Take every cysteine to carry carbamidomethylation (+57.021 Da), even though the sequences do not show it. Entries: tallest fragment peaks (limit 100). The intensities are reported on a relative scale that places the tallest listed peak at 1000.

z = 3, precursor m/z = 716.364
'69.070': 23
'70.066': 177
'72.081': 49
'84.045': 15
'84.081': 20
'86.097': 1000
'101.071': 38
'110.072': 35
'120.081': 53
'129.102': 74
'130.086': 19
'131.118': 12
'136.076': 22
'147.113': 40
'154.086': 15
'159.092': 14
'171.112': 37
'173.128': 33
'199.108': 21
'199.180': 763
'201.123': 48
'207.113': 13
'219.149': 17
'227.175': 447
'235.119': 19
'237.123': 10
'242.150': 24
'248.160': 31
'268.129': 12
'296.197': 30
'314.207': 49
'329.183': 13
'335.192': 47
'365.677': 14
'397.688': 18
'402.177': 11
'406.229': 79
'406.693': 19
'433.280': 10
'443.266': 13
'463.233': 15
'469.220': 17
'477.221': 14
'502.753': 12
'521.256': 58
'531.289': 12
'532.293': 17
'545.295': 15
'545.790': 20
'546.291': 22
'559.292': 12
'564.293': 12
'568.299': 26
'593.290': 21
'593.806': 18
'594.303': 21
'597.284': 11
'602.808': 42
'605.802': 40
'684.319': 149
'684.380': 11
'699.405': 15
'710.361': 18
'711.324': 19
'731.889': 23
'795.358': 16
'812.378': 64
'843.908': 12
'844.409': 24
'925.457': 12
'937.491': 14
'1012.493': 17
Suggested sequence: ILSFPHGANPTSLQYDASTK [99%]
Modifications: none
Monoisotopic mass: 2146.0695 Da
Source protein: Dipeptidyl-peptidase V (CNAG_07771, J9VRU3)
Position in protein: 135-154
Explained peaks: imm. P = 70.066, imm. Q-NH3 = 84.045, imm. K-NH3 = 84.081, imm. L/I = 86.097, imm. Q = 101.071, imm. H = 110.072, imm. F = 120.081, y1-H2O = 129.102, y1-NH3 = 130.086, imm. Y = 136.076, y1 = 147.113, y3-H2O++ = 159.092, int(PT-CO) = 171.112, int(LS-CO) = 173.128, int(PT) = 199.108, a2 = 199.180, int(LS) = 201.123, b2 = 227.175, int(PH) = 235.119, int(LQ) = 242.150, y2 = 248.160, b3-H2O = 296.197, b3 = 314.207, int(SLQ) = 329.183, y3 = 335.192, y7-H2O++ = 397.688, y4 = 406.229, y7++ = 406.693, b4-H2O = 443.266, y8++ = 463.233, int(SFPH) = 469.220, int(PHGAN) = 477.221, y5 = 521.256, b11-H2O++ = 559.292, b11++ = 568.299, y11-NH3++ = 597.284, b12-H2O++ = 602.808, y11++ = 605.802, y6 = 684.319, precursor-H2O+++ = 710.361, y7-NH3 = 795.358, y7 = 812.378, y16++ = 843.908, y8 = 925.457, b9 = 937.491, y9 = 1012.493

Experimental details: The sample is from Cryptococcus neoformans VNI. The sample: strain: clinical isolate 2807 (VNI); material: cytoplasmic protein extract of yeast cells; medium: minimal medium. The digest was prepared with trypsin. The measurements were made on Q Exactive HF.